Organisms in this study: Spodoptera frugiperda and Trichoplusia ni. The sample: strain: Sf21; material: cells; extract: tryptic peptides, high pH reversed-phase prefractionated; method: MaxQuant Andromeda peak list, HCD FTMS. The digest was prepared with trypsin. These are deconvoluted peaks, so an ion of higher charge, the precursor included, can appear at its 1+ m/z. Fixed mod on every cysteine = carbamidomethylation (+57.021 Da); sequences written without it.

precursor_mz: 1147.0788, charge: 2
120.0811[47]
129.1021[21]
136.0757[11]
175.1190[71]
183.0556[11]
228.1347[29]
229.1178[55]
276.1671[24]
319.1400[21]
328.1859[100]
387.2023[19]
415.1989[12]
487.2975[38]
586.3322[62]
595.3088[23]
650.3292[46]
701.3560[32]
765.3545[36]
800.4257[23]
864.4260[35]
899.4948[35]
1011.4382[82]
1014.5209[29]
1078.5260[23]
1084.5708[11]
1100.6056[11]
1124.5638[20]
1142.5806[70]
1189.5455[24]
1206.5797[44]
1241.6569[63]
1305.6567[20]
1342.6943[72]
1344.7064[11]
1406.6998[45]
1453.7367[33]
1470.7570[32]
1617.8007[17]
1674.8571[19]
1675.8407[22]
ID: LDVLNGFQTVQDVVDNM(+15.99)LTR, 0.99
Mods: oxidation on M17 | Calculated monoisotopic mass: 2292.1420 Da | Precursor mass error: +0.5 ppm | Bonds covered: 11 of 19 | Precursor neutral mass: 2292.143 Da | Order not shown by the fragments: L1-D2, L4-Q8, D12-V13, N16-L18
Labelled peaks: 120.0811 is imm(F) | 175.1190 is y1 | 228.1347 is internal LN | 229.1178 is b2 | 276.1671 is y2 | 319.1400 is internal NGF | 328.1859 is b3 | 586.3322 is y5-CH4SO | 595.3088 is b6-NH3 | 650.3292 is y5 | 701.3560 is y6-CH4SO | 765.3545 is y6 | 800.4257 is y7-CH4SO | 864.4260 is y7 | 899.4948 is y8-CH4SO | 1014.5209 is y9-CH4SO | 1078.5260 is y9 | 1142.5806 is y10-CH4SO | 1189.5455 is y10-NH3 | 1206.5797 is y10 | 1241.6569 is y11-CH4SO | 1305.6567 is y11 | 1342.6943 is y12-CH4SO | 1406.6998 is y12 | 1470.7570 is y13-CH4SO | 1674.8571 is y15-CH4SO